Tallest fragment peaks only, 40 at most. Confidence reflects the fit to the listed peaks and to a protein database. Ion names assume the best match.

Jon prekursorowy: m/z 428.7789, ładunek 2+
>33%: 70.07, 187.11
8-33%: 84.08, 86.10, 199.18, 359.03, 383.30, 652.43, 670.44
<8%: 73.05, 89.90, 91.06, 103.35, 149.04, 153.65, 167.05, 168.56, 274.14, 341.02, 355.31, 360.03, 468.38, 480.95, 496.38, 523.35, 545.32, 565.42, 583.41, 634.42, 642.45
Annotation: 670.44 is y6, 187.11 is b2, 652.43 is y6-H2O, 70.07 is immonium P, 84.08 is immonium K-NH3, 86.10 is immonium L/I
Peptide: SVILPTVK
Assignment confidence: low
Competing matches: n/a

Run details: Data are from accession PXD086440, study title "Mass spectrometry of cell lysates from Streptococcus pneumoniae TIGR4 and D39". The study's record names Streptococcus pneumoniae TIGR4 and Streptococcus pneumoniae D39. Digestion: trypsin. MS/MS on Q Exactive HF, fragmentation by HCD.